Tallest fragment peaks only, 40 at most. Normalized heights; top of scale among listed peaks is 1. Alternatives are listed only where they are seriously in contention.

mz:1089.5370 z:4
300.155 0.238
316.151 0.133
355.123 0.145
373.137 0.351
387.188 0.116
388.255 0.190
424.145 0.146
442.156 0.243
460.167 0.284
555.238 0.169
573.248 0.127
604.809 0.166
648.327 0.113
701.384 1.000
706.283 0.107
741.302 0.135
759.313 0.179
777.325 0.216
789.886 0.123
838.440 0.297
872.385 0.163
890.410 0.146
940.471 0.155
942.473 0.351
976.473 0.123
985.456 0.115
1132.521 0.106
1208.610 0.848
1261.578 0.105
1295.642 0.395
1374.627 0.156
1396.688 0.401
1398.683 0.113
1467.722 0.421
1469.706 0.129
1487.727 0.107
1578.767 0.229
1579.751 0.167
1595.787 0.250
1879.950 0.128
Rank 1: DSSTSLDAIIEFLNYHNEVDIVGNIQATSPC[Carbamidomethyl]LHPTDLQK [highly likely, 90%]
PTMs: carbamidomethylation on C31
Chemical formula: C189H296N50O66S
Matched intensity: 73%
Bonds covered: 12 of 38
Residues the ladder does not order: D1-D7, I10-V22, G23-I25, P30-L32, P34-D36, L37-K39
Annotation:
m/z 300.155: int LDA
m/z 316.151: int SLD
m/z 373.137: b4-H2O
m/z 387.188: int SLDA
m/z 388.255: y3
m/z 460.167: b5-H2O
m/z 573.248: b6-H2O
m/z 604.809: y10++
m/z 648.327: y11++
m/z 701.384: y6
m/z 706.283: b7
m/z 759.313: b8-H2O
m/z 777.325: b8
m/z 789.886: y14-NH3++
m/z 838.440: y7
m/z 890.410: b9
m/z 940.471: y17++
m/z 1208.610: y10
m/z 1295.642: y11
m/z 1396.688: y12
m/z 1467.722: y13
m/z 1578.767: y14-NH3
m/z 1595.787: y14
m/z 1879.950: y17

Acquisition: Organism(s): Homo sapiens. Sample conditions: material: cell line; strain: OVKATE. Proteolytic enzyme: trypsin. The spectra were recorded with HCD fragmentation.